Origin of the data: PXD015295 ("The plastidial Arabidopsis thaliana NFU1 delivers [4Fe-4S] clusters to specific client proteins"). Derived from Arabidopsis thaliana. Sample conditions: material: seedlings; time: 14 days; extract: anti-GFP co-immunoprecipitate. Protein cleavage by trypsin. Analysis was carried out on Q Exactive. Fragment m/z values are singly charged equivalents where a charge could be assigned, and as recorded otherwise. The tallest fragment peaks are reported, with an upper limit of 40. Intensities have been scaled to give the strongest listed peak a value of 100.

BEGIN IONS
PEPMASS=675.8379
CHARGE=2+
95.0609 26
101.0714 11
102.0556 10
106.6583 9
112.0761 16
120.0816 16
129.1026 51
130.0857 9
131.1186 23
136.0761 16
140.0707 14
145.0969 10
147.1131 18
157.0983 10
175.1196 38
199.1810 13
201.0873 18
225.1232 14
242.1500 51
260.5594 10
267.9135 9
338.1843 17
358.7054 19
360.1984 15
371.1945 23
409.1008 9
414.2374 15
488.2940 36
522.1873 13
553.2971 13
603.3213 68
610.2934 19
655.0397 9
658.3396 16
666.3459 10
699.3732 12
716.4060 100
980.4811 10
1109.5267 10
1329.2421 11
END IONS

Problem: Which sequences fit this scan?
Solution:
- IQEC[+47.9847]IIDKNAR (90%)

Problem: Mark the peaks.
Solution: 101.0714 imm(Q) | 102.0556 imm(E) | 175.1196 y1 | 225.1232 b2-NH3 | 242.1500 b2 | 358.7054 y6^2 | 360.1984 y3 | 371.1945 b3 | 409.1008 internal-QEC[+47.9847] | 488.2940 y4 | 522.1873 b4 | 603.3213 y5 | 610.2934 y10-H2O^2 | 699.3732 y6-NH3 | 716.4060 y6 | 980.4811 y8 | 1109.5267 y9

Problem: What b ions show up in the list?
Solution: b2, b3 and b4.